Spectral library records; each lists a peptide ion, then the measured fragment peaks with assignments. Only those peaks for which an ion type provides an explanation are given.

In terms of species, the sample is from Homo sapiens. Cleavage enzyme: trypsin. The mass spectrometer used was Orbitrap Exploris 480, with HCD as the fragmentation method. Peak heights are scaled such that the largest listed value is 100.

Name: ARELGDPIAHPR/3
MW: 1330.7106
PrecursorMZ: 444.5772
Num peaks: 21
175.119 18 y1
205.119 5 y3++
211.119 7 b2-NH3
240.637 3 y4++
255.144 11 y2-NH3
272.171 27 y2
321.663 7 b6++
322.186 3 int IAH
340.161 4 b3-NH3
345.706 11 y6++
357.187 3 b3
370.189 5 b7++
409.229 15 y3
463.240 4 y4-NH3
480.266 77 y4
527.296 8 b5
593.350 19 y5
624.307 8 b6-H2O
642.318 100 b6
690.399 8 y6
739.370 15 b7
Estimated probability: 0.99

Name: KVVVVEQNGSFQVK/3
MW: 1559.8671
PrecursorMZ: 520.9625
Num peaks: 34
120.081 54 immonium F
129.102 100 y1-H2O
130.087 24 y1-NH3
147.113 46 y1
171.149 17 int VV-CO
199.145 24 int VV
201.124 10 int VE-CO
228.172 9 b2
229.119 13 int VE
240.099 23 int EQ-H2O
246.182 33 y2
258.110 10 int EQ
276.134 23 int FQ
298.213 16 int VVV
299.244 13 a3
309.229 11 b3-H2O
327.240 26 b3
356.228 12 y3-H2O
357.216 20 y3-NH3
363.165 9 int SFQ
374.238 14 y3
398.314 23 a4
426.308 86 b4
445.229 10 y8-H2O++
497.382 21 a5
525.375 69 b5
608.339 23 y5
654.418 30 b6
665.362 58 y6
762.383 22 y7-NH3
779.402 54 y7
782.472 11 b7
890.435 19 y8-NH3
1019.488 8 y9-NH3
Estimated probability: 0.99

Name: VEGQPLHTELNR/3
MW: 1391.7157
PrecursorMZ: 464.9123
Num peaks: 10
175.120 60 y1
201.123 100 a2
229.118 26 b2
385.203 77 y6++
490.270 74 y8++
531.294 42 y4
582.820 39 y10++
632.336 60 y5
769.397 79 y6
979.535 94 y8
Estimated probability: 0.99